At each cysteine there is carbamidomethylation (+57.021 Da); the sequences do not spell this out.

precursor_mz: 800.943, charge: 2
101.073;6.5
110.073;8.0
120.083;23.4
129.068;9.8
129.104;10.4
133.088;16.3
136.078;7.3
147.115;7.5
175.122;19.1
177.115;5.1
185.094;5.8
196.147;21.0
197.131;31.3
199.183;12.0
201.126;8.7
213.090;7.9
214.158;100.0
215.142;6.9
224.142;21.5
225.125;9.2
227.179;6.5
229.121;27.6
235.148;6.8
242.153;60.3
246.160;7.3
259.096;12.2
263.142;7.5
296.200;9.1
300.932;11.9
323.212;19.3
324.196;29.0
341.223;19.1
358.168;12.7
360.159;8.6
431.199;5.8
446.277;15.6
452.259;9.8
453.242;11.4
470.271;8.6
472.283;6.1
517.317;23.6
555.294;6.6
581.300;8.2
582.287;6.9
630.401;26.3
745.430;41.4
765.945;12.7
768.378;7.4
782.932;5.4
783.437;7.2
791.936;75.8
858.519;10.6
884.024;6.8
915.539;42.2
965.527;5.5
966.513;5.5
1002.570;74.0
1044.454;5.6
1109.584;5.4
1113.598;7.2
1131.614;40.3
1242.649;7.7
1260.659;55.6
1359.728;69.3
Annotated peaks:
175.122,y1
246.160,y2
446.277,y4
517.317,y5
630.401,y6
745.430,y7
858.519,y8
915.539,y9
1002.570,y10
1131.614,y11
1260.659,y12
1359.728,y13
242.153,b2
341.223,b3
470.271,b4
1113.598,y11-H2O
1242.649,y12-H2O
224.142,b2-H2O
225.125,b2-NH3
323.212,b3-H2O
324.196,b3-NH3
452.259,b4-H2O
453.242,b4-NH3
581.300,b5-H2O
582.287,b5-NH3
101.073,a1
214.158,a2
791.936,precursor-H2O++
201.126,int(SL)
229.121,int(VE)
259.096,int(EE)
358.168,int(VEE)
Leading candidate: QIVEESGIDIASLAR
Est. probability: 0.99
Competing matches: none found
Modified residues: none
Calculated monoisotopic mass: 1599.8468 Da
Matched intensity: 75%
Bonds covered: 12 of 14
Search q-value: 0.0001
Protein: Xanthine phosphoribosyltransferase (xpt, A0A7Z8G5F6)
Protein's organism: Carnobacterium divergens
Observed mass: 1599.871 Da
Stretches of unproven order: Q1-I2, S12-L13

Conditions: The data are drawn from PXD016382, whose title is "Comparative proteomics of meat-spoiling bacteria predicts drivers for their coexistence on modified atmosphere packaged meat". Sample details: material: bacterial cells; medium: meat simulation medium; time: exponential growth phase. Cleavage enzyme: trypsin. Acquisition: HCD on Q Exactive HF-X.